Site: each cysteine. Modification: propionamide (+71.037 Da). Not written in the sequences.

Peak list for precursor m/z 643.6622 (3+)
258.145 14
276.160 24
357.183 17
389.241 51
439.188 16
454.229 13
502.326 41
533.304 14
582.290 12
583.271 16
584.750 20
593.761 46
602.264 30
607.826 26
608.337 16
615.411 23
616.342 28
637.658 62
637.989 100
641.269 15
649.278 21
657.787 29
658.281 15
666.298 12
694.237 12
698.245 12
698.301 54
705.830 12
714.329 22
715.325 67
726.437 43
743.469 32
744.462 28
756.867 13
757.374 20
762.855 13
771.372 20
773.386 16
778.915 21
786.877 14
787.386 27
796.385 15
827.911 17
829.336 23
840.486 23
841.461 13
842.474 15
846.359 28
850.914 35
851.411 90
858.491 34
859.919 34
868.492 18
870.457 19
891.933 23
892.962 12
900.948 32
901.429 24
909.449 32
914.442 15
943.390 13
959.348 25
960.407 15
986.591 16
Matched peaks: -
First choice: unidentified
Measured neutral mass: 1927.965 Da

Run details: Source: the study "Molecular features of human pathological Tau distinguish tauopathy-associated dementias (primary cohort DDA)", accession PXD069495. Sample: Homo sapiens. Sample conditions: material: cerebral cortex; clinical group: chronic traumatic encephalopathy; extract: sarkosyl-insoluble fraction. The digesting enzyme was trypsin. Measured on timsTOF Pro.